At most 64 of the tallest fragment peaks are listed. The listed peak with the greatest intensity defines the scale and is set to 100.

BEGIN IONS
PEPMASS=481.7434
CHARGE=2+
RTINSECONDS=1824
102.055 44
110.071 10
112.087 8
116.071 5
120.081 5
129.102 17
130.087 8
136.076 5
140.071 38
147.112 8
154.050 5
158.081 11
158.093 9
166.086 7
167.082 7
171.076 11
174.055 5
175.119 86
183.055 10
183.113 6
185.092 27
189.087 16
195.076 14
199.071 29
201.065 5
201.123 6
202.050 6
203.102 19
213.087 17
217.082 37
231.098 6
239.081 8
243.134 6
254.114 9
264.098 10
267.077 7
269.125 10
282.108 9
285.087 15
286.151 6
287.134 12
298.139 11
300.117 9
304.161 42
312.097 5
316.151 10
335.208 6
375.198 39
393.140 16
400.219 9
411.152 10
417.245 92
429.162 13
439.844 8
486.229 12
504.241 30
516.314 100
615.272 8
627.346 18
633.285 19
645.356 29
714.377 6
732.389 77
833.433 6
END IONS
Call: ETSEVLER
Reliability: 99%
Chemical formula: C39H67N11O17
Explained intensity: 63%
Backbone bonds with an ion: 7 of 7
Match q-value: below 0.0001
Species: Homo sapiens
Annotation: 516.314: y4, 417.245: y3, 175.119: y1, 732.389: y6, 102.055: a1, 304.161: y2, 217.082: internal-SE, 199.071: internal-SE-H2O, 645.356: y5, 203.102: a2, 627.346: y5-H2O, 213.087: b2-H2O, 189.087: internal-TS, 429.162: b4-H2O, 287.134: y2-NH3, 298.139: internal-SEV-H2O, 171.076: internal-TS-H2O, 316.151: internal-SEV, 400.219: y3-NH3, 300.117: b3-H2O, 158.093: y1-NH3, 112.087: R-NH3 immonium, 231.098: b2, 243.134: internal-LE, 286.151: y2-H2O, 714.377: y6-H2O, 833.433: y7

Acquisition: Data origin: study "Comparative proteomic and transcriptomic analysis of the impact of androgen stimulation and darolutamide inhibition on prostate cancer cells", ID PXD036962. Biological source: Homo sapiens. Sample details: strain: VCaP; material: prostate cancer cell line. The protease used was trypsin. Instrument: Q Exactive Plus, HCD.